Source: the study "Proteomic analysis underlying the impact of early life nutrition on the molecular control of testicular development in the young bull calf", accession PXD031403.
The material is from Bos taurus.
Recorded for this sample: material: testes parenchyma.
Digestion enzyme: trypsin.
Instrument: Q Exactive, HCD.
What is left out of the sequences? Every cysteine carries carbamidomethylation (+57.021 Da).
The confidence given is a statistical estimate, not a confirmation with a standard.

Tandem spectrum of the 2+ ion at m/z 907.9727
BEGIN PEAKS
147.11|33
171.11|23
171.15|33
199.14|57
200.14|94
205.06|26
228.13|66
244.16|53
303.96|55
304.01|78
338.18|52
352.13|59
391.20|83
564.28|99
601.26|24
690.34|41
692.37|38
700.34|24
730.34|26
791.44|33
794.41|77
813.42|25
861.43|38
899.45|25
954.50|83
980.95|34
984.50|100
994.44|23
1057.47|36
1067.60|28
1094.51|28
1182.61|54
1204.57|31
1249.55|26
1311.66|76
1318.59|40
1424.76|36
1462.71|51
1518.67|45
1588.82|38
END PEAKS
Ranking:
  NIYLEDIYVKPEYR (prob. 99%)
Chemical formula: C85H127N19O25
Share of listed intensity explained: 48%
Bonds covered: 10 of 13
Measured neutral mass: 1813.931 Da
Order not fixed by the main ion series: N1-I2, P11-E12, Y13-R14
Assignments: 338.18 y2, 564.28 y4, 692.37 y5, 791.44 y6, 954.50 y7, 1067.60 y8, 1182.61 y9, 1311.66 y10, 1424.76 y11, 794.41 y12++, 228.13 b2, 391.20 b3, 861.43 b7, 730.34 b6-H2O, 200.14 a2, 899.45 prec-NH3++